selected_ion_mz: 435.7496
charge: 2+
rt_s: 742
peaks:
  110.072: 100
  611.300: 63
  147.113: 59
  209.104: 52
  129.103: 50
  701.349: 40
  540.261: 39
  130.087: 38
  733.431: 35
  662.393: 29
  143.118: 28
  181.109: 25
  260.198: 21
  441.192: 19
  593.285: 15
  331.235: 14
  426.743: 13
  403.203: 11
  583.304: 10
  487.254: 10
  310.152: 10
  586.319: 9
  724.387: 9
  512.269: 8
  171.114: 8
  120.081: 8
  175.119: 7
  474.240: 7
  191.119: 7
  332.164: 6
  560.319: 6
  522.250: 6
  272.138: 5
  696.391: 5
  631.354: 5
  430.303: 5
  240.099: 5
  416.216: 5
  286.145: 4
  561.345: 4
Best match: HATMVALK
Confidence in the match: 0.99
Mods: none; Molecular formula: C38H67N11O10S; Calculated mass: 869.4793 Da; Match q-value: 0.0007; Protein: Small ribosomal subunit protein uS5 (rpsE, A0A1M6G9G6); Residues: 138-145; Cleavage: one end was not made by the enzyme; Order not shown by the fragments: none
Peak identities:
110.072 H immonium
129.103 y1-H2O
130.087 y1-NH3
143.118 VA-CO internal
147.113 y1
171.114 VA internal
181.109 a2
209.104 b2
260.198 y2
310.152 b3
331.235 y3
332.164 TMV internal
403.203 ATMV internal
426.743 p-H2O^2+
430.303 y4
441.192 b4
512.269 a5
522.250 b5-H2O
540.261 b5
561.345 y5
583.304 a6
593.285 b6-H2O
611.300 b6
662.393 y6
696.391 a7
724.387 b7
733.431 y7

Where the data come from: The specimen is from Desulfofundulus sp. TPOSR. Experimental condition: strain: TPOSR (DSM 110707); genome: GCF_011393055.1; material: cells; treatment: lactate (20 mM) as electron donor; time: mid-exponential phase. Protease used: trypsin. Run on Orbitrap Exploris 480, fragmented with HCD.